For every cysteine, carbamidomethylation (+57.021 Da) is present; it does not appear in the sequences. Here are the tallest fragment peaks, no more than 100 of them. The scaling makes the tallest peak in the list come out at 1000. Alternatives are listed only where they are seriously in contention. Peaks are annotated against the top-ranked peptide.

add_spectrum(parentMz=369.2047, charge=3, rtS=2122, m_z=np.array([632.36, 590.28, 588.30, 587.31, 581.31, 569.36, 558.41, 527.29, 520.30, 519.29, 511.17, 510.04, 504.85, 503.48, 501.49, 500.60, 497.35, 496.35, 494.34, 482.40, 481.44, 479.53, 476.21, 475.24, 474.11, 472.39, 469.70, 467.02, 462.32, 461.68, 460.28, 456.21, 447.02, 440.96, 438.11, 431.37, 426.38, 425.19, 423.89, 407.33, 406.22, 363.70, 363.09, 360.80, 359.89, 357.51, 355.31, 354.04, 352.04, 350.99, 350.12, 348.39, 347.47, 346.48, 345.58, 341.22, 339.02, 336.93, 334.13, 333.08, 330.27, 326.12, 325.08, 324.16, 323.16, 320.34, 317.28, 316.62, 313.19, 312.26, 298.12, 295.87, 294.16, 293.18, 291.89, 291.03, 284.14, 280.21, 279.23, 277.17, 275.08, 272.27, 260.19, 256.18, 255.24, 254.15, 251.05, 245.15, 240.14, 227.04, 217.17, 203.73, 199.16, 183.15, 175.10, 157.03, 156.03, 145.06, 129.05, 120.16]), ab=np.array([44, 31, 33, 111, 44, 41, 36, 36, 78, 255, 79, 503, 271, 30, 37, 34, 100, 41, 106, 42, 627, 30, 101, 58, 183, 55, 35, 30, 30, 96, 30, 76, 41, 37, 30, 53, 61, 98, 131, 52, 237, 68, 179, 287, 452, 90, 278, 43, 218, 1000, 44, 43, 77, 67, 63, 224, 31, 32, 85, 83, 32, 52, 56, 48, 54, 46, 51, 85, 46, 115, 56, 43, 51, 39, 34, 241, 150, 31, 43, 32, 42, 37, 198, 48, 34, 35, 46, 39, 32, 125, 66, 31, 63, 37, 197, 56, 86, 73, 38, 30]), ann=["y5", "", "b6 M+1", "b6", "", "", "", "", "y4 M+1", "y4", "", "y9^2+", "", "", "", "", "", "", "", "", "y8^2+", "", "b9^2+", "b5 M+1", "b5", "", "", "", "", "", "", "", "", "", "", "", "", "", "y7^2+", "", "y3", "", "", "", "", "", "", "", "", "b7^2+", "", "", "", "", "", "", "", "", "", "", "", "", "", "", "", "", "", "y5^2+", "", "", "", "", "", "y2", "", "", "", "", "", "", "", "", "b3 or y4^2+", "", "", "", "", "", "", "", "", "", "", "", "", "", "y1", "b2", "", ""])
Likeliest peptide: SGDTLLLLHH
Assignment confidence: 99%
PTMs: none | Monoisotopic mass: 1104.5928 Da

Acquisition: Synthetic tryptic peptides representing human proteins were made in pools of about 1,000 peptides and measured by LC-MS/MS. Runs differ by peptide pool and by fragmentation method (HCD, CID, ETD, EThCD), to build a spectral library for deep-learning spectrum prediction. Sample details: run type: standard; material: synthetic tryptic peptide pool. Tandem mass spectra were obtained on Orbitrap Fusion ETD by means of CID fragmentation. Fragment tolerance: 0.5 m/z. Origin: chemical peptide synthesis.